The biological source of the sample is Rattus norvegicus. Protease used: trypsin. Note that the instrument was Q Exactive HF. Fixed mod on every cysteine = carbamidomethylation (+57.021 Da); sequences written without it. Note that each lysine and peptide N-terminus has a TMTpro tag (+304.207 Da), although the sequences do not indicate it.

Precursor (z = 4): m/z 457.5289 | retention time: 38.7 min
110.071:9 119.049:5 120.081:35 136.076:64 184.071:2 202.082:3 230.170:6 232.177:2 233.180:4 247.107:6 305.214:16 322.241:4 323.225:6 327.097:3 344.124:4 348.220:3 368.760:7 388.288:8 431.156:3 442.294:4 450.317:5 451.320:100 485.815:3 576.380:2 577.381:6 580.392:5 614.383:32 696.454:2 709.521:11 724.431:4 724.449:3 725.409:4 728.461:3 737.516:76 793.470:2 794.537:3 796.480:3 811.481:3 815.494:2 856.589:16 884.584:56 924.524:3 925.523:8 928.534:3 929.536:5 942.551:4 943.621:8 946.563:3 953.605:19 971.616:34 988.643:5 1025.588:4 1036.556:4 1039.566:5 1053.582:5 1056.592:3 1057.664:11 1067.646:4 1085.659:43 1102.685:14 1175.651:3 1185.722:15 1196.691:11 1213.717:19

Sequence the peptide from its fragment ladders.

The precursor's neutral mass is 1826.086 Da, given m/z 457.5289 and charge 4+.

Stepping through the b ions from the N-terminus, beginning from a proton (1.007):
b1 737.516: +736.509 = K(+304.21) with the terminal +304.21
b2 884.584: +147.068 = F
b3 971.616: +87.032 = S
b4 1085.659: +114.043 = N
b5 1213.717: +128.058 = Q
From the last b ion to the whole peptide (MH+ - H2O): 595.37 = a gap that could be K(+304.21) + Y

Reading, N- to C-terminus: KFSNQ{595.37} (unresolved stretches are given as masses).

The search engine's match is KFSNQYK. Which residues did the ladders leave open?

595.37: YK[+304.2071], 595.365 by calculation
Calculated mass 1826.087 Da; observed 1826.086 Da.

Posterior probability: 99%
Peaks accounted for: 451.32: y1, 737.52: b1, 136.08: Imm-Y, 884.58: b2, 1085.66: b4, 120.08: Imm-F, 971.62: b3, 614.38: y2, 1213.72: b5, 953.61: b3-H2O, 856.59: a2, 305.21: whole tag, 1185.72: a5, 1057.66: a4, 709.52: a1, 1196.69: b5-NH3, 943.62: a3, 1067.65: b4-H2O, 725.41: y3-NH3, 724.43: y3-H2O, 202.08: SN internal, 184.07: SN-H2O internal